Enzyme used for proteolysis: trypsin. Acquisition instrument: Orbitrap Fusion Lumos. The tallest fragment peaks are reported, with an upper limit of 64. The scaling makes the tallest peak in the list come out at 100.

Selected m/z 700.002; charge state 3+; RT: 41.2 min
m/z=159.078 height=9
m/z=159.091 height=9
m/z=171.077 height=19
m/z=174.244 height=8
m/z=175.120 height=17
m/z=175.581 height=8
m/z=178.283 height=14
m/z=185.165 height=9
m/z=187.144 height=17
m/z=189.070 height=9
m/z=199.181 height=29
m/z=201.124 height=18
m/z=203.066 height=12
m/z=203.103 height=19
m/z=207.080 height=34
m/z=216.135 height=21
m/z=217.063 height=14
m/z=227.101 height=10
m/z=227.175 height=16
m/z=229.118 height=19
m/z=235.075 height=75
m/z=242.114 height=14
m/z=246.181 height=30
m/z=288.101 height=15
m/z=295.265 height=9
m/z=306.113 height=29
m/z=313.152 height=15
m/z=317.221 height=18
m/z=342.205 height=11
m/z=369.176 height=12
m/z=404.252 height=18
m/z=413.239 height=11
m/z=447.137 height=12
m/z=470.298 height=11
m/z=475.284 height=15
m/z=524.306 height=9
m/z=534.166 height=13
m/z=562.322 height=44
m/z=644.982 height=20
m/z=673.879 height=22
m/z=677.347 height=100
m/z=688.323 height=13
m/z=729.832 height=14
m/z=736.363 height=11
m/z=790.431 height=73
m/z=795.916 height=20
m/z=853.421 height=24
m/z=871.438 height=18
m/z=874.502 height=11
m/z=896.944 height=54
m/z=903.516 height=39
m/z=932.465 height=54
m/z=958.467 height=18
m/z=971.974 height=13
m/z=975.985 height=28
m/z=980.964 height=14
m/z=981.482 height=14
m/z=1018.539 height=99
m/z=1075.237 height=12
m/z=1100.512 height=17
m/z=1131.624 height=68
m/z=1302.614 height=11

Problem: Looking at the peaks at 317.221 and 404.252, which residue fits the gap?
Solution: The interval measures 87.031 and matches serine (S), residue mass 87.032.

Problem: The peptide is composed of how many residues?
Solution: Its length is 20 residues.

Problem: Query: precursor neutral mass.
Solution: Using (m/z − 1.00728) × 3, the mass is 2096.984 Da.

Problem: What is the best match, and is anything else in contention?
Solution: M(ox)SASDEDSKIDLLDSASAVK
Estimated probability: 99%

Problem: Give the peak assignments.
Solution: [(159.08, "int(SA)"), (171.08, "b2-CH4SO+"), (199.18, "int(LL-CO)"), (201.12, "int(ID-CO)"), (203.07, "int(SD)"), (207.08, "a2+"), (216.14, "int(SK)"), (217.06, "b2-H2O+"), (227.18, "int(LL)"), (229.12, "int(ID)"), (235.08, "b2+"), (242.11, "b3-CH4SO+"), (246.18, "y2+"), (288.10, "b3-H2O+"), (306.11, "b3+"), (317.22, "y3+"), (342.21, "int(IDL)"), (404.25, "y4+"), (447.14, "int(SDED)"), (470.30, "int(KIDL)"), (475.28, "y5+"), (562.32, "y6+"), (673.88, "y13++"), (677.35, "y7+"), (790.43, "y8+"), (795.92, "y15++"), (853.42, "y16++"), (896.94, "y17++"), (903.52, "y9+"), (932.47, "y18++"), (975.99, "y19++"), (1018.54, "y10+"), (1131.62, "y11+")]

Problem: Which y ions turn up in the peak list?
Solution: y2, y3, y4, y5, y6, y7, y8, y9, y10, y11, y13, y15, y16, y17, y18 and y19.

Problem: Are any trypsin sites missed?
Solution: The chain stayed uncut after K9, which makes 1.